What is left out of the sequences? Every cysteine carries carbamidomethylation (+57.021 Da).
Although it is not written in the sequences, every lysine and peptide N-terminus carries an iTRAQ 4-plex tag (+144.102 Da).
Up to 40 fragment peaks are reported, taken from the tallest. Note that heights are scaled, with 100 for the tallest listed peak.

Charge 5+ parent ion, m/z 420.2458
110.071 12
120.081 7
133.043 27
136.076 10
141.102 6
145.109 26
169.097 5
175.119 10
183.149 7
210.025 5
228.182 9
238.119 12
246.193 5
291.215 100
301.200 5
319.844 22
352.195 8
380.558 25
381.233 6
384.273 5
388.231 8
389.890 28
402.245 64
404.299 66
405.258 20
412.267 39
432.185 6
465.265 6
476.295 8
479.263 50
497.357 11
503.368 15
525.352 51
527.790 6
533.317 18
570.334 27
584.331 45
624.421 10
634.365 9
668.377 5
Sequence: VHSCGKPIPACVVLK
Reliability: near certain, 99%
Other possibilities: none found
PTMs: only the fixed ones; Formula: C85[13C]9H161N24[15N]3O22S2; Calculated mass: 2096.1964 Da; Error: -1.8 ppm; Explained intensity: 53%; Backbone bonds with an ion: 8 of 14; Precursor neutral mass: 2096.193 Da
Marked peaks:
110.071 12 H immonium
120.081 7 ?
133.043 27 C(cam) immonium
136.076 10 ?
141.102 6 internal-PA-CO
145.109 26 cleaved tag
169.097 5 internal-PA
175.119 10 ?
183.149 7 ?
210.025 5 ?
228.182 9 ?
238.119 12 ?
246.193 5 ?
291.215 100 y1
301.200 5 ?
319.844 22 b6+++
352.195 8 b7+++
380.558 25 ?
381.233 6 b2
384.273 5 ?
388.231 8 ?
389.890 28 b8+++
402.245 64 ?
404.299 66 y2
405.258 20 ?
412.267 39 ?
432.185 6 ?
465.265 6 ?
476.295 8 ?
479.263 50 b6++
497.357 11 ?
503.368 15 y3
525.352 51 ?
527.790 6 b7++
533.317 18 ?
570.334 27 ?
584.331 45 b8++
624.421 10 ?
634.365 9 ?
668.377 5 b10++

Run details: Sample species: Mus musculus. The sample: material: sperm; itraq mix: Cmtm4 knockout and wild type. The protein sample was treated with trypsin for digestion. What were the spectra measured on? Q Exactive.